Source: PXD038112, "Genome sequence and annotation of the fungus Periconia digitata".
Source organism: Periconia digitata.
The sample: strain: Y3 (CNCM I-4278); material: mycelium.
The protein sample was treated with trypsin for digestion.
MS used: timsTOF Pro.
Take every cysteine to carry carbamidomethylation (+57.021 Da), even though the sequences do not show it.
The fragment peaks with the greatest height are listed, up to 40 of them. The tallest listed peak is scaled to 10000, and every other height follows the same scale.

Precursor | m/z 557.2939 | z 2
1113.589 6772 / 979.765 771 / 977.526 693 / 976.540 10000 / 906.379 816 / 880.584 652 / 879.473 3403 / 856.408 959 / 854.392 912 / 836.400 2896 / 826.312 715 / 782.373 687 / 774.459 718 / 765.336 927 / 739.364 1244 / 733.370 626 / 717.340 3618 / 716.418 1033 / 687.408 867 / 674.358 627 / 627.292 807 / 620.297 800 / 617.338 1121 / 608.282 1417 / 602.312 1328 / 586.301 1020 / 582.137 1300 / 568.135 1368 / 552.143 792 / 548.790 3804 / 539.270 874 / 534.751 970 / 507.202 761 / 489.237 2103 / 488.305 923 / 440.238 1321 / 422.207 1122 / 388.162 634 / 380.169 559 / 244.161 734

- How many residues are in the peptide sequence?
  Number of residues: 9.

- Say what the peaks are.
  y4 (488.305) | y6 +LD (716.418) | y7 +Y (879.473) | y7 2+ (440.238) | y8 +P (976.540) | b6 (739.364) | b7 +D (854.392) | y5-NH3 (586.301) | b3-H2O (380.169) | b5-H2O (608.282) | b7-H2O (836.400) | precursor-NH3 2+ (548.790) | precursor (1113.589) | internal PYLDI (602.312) | internal PYLDID (717.340)

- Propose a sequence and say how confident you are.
    HPYLDIDLK, 99%

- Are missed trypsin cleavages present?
  No missed sites.

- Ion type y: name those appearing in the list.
  y4, y6, y7 and y8.

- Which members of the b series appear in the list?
  b6 and b7.